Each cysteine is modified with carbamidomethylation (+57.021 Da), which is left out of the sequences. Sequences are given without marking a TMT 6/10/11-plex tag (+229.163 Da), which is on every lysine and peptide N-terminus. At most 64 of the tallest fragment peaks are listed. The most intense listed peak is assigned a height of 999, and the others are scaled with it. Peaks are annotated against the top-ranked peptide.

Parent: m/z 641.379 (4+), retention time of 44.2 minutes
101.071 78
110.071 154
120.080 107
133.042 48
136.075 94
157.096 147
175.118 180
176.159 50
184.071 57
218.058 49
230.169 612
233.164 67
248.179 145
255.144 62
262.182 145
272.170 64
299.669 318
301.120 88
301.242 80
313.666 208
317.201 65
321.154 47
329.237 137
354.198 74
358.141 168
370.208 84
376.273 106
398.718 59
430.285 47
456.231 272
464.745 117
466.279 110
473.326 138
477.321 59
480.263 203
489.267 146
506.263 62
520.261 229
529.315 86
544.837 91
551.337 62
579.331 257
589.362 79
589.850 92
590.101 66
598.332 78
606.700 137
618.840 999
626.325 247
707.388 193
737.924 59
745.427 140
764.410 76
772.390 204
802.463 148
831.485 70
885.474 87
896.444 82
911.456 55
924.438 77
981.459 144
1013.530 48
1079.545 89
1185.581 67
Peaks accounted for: [(230.17, "cleaved tag"), (301.24, "a1"), (329.24, "b1"), (376.27, "y1"), (430.29, "b2"), (473.33, "y2"), (544.84, "y5^2"), (606.70, "y10^3"), (737.92, "b10^2"), (745.43, "b5")]
First choice: VTISDGKVTDEEKPK - high, 90%
PTMs: only the fixed ones
Bond coverage: 6 of 14
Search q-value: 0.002
Protein match: E3 ubiquitin-protein ligase UBR4 (Ubr4, A2AN08)
Protein positions: 1768-1782
Protein's organism: Mus musculus

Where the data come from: The sample material stems from Mus musculus. The sample: material: CD4+ T cell blasts; extract: streptavidin affinity purification; mixed: p110δ-AviTag vs control pull-down, unstimulated vs TCR-stimulated. Proteins were proteolysed with trypsin. Precursors were fragmented using HCD; instrument: Q Exactive Plus.